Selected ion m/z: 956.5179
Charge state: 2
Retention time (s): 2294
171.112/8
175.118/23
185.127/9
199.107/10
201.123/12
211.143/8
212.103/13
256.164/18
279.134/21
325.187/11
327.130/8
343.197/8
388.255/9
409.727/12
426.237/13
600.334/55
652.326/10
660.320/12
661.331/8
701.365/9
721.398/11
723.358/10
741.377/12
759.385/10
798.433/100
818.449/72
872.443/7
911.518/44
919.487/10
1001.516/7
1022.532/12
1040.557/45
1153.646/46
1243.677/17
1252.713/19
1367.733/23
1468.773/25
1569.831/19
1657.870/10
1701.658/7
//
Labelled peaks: 171.11 [int. PT-CO], 185.13 [int. AL], 199.11 [int. PT], 201.12 [int. LS], 211.14 [int. LP], 256.16 [b3], 325.19 [b4-H2O], 343.20 [b4], 388.26 [y3], 426.24 [b5-H2O], 600.33 [y5], 652.33 [int. PTPDQL], 660.32 [b7], 741.38 [b8-H2O], 759.39 [b8], 798.43 [y7], 911.52 [y8], 1001.52 [b10], 1040.56 [y9], 1153.65 [y10], 1252.71 [y11], 1367.73 [y12], 1468.77 [y13], 1569.83 [y14]
Best candidate: AALSTTDVIELPTPDQLK - 0.99
PTMs: none
Calculated mass: 1911.0201 Da
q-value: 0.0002
Neutral mass: 1911.021 Da

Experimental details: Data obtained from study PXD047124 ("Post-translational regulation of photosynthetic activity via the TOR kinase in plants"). Sample organism: Nicotiana benthamiana. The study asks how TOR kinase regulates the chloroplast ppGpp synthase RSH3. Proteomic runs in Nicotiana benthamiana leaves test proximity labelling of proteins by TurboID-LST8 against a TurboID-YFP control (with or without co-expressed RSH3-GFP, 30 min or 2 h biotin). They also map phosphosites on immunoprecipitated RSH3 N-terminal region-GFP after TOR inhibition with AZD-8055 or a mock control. Recorded for this sample: material: leaf; treatment: biotin labelling; time: 30 min; extract: streptavidin enrichment of biotinylated proteins. Proteolysis: trypsin. Data were collected with HCD fragmentation on Q Exactive.